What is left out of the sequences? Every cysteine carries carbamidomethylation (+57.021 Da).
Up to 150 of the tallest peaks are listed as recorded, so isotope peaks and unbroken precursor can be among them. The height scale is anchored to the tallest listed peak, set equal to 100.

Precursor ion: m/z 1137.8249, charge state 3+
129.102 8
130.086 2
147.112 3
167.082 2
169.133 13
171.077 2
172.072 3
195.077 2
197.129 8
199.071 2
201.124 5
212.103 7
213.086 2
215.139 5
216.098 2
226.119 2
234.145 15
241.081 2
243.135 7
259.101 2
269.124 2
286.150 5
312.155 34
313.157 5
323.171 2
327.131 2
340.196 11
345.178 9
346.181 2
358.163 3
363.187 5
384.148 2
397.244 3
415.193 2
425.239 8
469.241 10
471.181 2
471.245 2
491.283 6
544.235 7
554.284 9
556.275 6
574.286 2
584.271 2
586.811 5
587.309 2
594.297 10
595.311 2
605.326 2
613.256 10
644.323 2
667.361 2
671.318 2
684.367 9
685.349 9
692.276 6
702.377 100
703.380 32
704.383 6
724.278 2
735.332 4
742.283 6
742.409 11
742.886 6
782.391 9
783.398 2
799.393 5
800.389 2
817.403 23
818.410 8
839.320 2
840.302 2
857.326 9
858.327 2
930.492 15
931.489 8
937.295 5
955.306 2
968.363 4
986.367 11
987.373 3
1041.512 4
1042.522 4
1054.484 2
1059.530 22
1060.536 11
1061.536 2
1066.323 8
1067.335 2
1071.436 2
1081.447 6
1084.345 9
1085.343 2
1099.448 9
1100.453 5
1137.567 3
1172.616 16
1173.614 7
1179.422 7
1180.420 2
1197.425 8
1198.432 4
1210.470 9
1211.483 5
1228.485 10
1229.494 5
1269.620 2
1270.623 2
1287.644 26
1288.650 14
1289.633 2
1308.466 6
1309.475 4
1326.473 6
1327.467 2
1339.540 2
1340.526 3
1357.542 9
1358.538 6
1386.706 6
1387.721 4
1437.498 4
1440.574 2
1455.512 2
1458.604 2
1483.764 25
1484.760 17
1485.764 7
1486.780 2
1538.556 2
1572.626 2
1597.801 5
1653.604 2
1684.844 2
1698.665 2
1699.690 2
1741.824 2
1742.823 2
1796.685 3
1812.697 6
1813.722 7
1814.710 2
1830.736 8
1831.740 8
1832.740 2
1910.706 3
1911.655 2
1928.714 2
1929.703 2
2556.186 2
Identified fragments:
147.11: y1 +K
234.15: y2 +S
363.19: y3 +E
491.28: y4 +K
605.33: y5 +N
702.38: y6 +P
817.40: y7 +D
930.49: y8 +I
1059.53: y9 +E
1172.62: y10 +I
586.81: y10++
1287.64: y11 +D
644.32: y11++
1386.71: y12 +V
1483.76: y13 +P
1597.80: y14 +N
1684.84: y15 +S
286.15: b2 +ER
415.19: b3 +E
544.24: b4 +E
955.31: b7 +S(+79.97)ED
1084.35: b8 +E
1197.43: b9 +L
1326.47: b10 +E
1455.51: b11 +E
1928.71: b16
129.10: y1-H2O
130.09: y1-NH3
345.18: y3-H2O
684.37: y6-H2O
685.35: y6-NH3
1041.51: y9-H2O
1269.62: y11-H2O
1270.62: y11-NH3
269.12: b2-NH3
613.26: b5-H3PO4
857.33: b7-H3PO4
937.30: b7-H2O
986.37: b8-H3PO4
1099.45: b9-H3PO4
1179.42: b9-H2O
1228.49: b10-H3PO4
1308.47: b10-H2O
1357.54: b11-H3PO4
1437.50: b11-H2O
1538.56: b12-H2O
1572.63: b13-H3PO4
1830.74: b16-H3PO4
1910.71: b16-H2O
1071.44: b19-H3PO4++
169.13: PV-CO internal
172.07: NG internal
197.13: PV internal
212.10: NP internal
213.09: DP internal
215.14: EL-CO internal
216.10: TN internal
243.14: EL internal
312.16: PVD internal
327.13: DPN internal
340.20: PNK internal
358.16: DEL internal
425.24: PVDI internal
469.24: PNKE internal
471.25: DIEI internal
554.28: PVDIE internal
556.28: PNKES internal
667.36: PVDIEI internal
313.16: PVD internal 13C
346.18: y3-H2O 13C
587.31: y10++ 13C
703.38: y6 13C
704.38: y6 13C2
818.41: y7 13C
858.33: b7-H3PO4 13C
931.49: y8 13C
987.37: b8-H3PO4 13C
1042.52: y9-H2O 13C
1060.54: y9 13C
1061.54: y9 13C2
1085.34: b8 13C
1100.45: b9-H3PO4 13C
1173.61: y10 13C
1180.42: b9-H2O 13C
1198.43: b9 13C
1229.49: b10-H3PO4 13C
1288.65: y11 13C
1309.48: b10-H2O 13C
1327.47: b10 13C
1358.54: b11-H3PO4 13C
1387.72: y12 13C
1484.76: y13 13C
1485.76: y13 13C2
1486.78: y13 13C3
1831.74: b16-H3PO4 13C
1832.74: b16-H3PO4 13C2
1929.70: b16 13C
Candidates:
#1 EREES(+79.97)EDELEETNGSNPVDIEIDPNKESK | very high
Elemental formula: C135H216N37O64P | Error: +0.2 ppm | Cleavages seen: 23 of 28 | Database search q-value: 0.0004 | Protein's organism: Mus musculus | Observed mass: 3410.453 Da | Residues whose order the peaks leave open: E1-R2, S5-D7, T12-G14

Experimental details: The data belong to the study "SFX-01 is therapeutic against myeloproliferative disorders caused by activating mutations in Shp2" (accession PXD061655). Source organism: Mus musculus. Conditions of this sample: material: CD11b+ myeloid bone marrow cells; genotype: Ptpn11 D61G heterozygous; time: 2 h; medium: serum-free medium; extract: TiO2-enriched phosphopeptides. The sample was digested using trypsin. Tandem mass spectra were obtained on Q Exactive.